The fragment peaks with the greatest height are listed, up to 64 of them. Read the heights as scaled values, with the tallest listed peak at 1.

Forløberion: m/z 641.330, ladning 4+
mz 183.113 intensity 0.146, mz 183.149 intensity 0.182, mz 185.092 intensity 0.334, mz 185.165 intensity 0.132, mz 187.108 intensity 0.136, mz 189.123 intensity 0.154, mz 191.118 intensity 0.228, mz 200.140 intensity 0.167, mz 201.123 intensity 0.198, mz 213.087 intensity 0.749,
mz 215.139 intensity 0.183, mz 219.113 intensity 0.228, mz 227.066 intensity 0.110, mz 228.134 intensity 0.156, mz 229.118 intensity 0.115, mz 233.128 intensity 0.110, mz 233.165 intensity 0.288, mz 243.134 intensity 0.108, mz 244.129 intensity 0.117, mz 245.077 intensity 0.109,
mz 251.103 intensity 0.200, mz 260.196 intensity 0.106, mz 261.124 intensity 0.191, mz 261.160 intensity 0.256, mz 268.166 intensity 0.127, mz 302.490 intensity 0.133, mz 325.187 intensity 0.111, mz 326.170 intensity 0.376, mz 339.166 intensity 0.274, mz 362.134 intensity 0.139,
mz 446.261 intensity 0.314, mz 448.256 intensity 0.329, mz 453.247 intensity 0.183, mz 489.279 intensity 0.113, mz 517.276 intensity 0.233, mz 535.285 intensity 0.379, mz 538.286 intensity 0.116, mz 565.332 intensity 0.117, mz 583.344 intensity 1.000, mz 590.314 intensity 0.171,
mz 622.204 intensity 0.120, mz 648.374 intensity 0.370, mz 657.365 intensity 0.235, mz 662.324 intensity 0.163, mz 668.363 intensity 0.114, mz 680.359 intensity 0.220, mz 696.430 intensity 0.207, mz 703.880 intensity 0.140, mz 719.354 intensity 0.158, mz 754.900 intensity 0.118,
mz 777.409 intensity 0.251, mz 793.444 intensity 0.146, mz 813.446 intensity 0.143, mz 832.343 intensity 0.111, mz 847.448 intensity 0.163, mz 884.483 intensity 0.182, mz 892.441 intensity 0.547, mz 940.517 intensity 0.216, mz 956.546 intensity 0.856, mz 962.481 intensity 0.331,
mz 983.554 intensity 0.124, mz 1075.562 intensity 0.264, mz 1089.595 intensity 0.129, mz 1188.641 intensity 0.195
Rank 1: KGYVSLEDYTAFLIDKESENIK
Confidence: 99%
Theoretical neutral mass: 2561.2901 Da; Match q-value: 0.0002; Protein: Spectrin alpha chain, erythrocytic 1 (SPTA1, P02549); Residues: 2331-2352; Residues the ladder does not order: K1-V4, Y9-T10, S18-N20, I21-K22
Fragment matches: 260.196 [y2 +IK] | 590.314 [y5 +SEN] | 719.354 [y6 +E] | 847.448 [y7 +K] | 962.481 [y8 +D] | 1075.562 [y9 +I] | 538.286 [y9^2] | 1188.641 [y10 +L] | 668.363 [y11^2 +F] | 703.880 [y12^2 +A] | 448.256 [b4] | 535.285 [b5 +S] | 648.374 [b6 +L] | 777.409 [b7 +E] | 892.441 [b8 +D] | 517.276 [b5-H2O]

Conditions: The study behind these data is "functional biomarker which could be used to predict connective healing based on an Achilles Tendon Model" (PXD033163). Species of origin: Homo sapiens. Sample conditions: material: Achilles tendon biopsy; clinical group: acute Achilles tendon rupture; method: C18 nanoLC, Q Exactive HF, data-dependent HCD. The digesting enzyme was trypsin. Method used for fragmentation: HCD.